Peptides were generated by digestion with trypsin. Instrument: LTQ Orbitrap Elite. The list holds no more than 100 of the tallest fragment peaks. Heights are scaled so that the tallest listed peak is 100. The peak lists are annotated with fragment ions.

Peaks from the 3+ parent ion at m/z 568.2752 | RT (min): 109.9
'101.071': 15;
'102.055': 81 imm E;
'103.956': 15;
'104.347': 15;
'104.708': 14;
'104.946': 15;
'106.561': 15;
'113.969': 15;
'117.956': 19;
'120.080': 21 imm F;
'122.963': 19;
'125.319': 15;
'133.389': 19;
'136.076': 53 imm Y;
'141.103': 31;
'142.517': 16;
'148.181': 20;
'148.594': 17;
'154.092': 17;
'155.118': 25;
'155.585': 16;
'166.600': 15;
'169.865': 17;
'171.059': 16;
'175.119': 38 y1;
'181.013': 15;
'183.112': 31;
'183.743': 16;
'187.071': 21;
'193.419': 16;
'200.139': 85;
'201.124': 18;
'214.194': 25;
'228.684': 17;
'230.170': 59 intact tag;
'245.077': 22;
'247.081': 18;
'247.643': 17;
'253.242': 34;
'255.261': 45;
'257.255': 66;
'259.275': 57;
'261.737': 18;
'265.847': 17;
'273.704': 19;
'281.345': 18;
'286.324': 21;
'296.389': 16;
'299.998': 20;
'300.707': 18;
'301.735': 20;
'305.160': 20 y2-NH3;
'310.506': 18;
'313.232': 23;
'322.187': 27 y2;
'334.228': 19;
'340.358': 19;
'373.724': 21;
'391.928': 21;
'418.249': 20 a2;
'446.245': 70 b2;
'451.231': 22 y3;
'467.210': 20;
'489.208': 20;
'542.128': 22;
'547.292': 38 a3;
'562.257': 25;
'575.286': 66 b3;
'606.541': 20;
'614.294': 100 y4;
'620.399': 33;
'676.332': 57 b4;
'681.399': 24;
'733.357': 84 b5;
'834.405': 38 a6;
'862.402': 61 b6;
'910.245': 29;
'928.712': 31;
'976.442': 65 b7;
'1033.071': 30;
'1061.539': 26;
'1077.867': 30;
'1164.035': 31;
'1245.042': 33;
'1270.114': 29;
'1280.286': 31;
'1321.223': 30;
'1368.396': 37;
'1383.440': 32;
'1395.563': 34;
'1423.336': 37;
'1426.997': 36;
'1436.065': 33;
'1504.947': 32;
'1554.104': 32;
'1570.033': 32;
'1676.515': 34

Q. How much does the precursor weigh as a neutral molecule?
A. 1701.804 Da, obtained as 3 × (m/z − 1.00728).

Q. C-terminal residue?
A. R, that is, arginine.

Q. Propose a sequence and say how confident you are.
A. [+229.1629]-SEETGENLYEFR
Match probability: 0.99

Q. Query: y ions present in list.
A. y1, y2, y3 and y4.